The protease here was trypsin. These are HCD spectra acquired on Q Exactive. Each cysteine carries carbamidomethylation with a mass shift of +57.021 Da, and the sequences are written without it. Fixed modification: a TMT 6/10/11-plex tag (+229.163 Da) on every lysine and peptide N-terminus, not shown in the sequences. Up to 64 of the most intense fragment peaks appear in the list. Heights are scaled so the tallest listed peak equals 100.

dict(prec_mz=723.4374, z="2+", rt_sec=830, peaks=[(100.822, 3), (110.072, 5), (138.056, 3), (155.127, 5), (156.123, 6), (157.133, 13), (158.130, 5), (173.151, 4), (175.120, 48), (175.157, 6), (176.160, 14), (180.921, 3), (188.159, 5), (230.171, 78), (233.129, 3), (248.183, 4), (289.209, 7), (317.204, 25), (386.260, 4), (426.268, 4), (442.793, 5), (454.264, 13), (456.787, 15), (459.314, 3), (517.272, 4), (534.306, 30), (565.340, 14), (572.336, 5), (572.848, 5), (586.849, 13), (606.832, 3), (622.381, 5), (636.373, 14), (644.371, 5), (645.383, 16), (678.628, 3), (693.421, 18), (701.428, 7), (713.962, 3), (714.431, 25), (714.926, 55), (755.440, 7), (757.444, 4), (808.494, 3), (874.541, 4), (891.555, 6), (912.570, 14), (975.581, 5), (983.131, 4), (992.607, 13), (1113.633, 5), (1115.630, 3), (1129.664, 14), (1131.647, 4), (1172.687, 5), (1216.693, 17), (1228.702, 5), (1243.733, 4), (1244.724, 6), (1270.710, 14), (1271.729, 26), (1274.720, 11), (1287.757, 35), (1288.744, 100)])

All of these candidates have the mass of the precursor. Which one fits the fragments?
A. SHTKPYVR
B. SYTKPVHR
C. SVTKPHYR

A, SHTKPYVR. Count the b and y ions that match: 13 for A, 6 for B and 6 for C.

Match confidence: 98%
Ion assignments: y1 (175.120), y4 (534.306), y5 (891.555), y6 (992.607), y7 (1129.664), y7^2 (565.340), b1 (317.204), b2 (454.264), b4 (912.570), b4^2 (456.787), b6 (1172.687), b6^2 (586.849), b7^2 (636.373), y4-17 (517.272), y5-17 (874.541), y6-17 (975.581), a1 (289.209), a2 (426.268), prec-18^2 (714.431), prec-17^2 (714.926), internal TK (459.314), immonium H (110.072), tag ion (230.171)